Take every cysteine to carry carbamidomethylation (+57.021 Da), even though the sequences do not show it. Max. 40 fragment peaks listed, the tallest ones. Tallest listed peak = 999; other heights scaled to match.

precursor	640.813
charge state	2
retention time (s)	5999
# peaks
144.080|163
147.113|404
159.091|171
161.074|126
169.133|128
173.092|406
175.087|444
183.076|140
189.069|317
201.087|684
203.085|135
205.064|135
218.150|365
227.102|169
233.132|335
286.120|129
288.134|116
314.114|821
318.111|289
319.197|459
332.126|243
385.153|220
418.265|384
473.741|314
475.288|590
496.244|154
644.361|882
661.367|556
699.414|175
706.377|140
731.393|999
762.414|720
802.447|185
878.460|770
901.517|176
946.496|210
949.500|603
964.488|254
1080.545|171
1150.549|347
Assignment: EAMAFSPESLAK
Match confidence: 99%
Explained intensity: 53%; Backbone bonds with an ion: 8 of 11; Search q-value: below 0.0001
Labelled peaks: 147.113 is y1, 173.092 is a2, 183.076 is b2-H2O, 201.087 is b2, 203.085 is int(AM), 218.150 is y2, 227.102 is int(PE), 314.114 is b3-H2O, 332.126 is b3, 385.153 is b4-H2O, 418.265 is y4, 644.361 is y6, 731.393 is y7, 878.460 is y8, 949.500 is y9, 1080.545 is y10

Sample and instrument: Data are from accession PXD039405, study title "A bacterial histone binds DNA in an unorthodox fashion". Sample conditions: organism: Bdellovibrio bacteriovorus; material: cells; extract: whole cell extract; method: Q Exactive, HCD, 120 min gradient. Enzymatic digestion was performed using trypsin. Fragmentation method: HCD.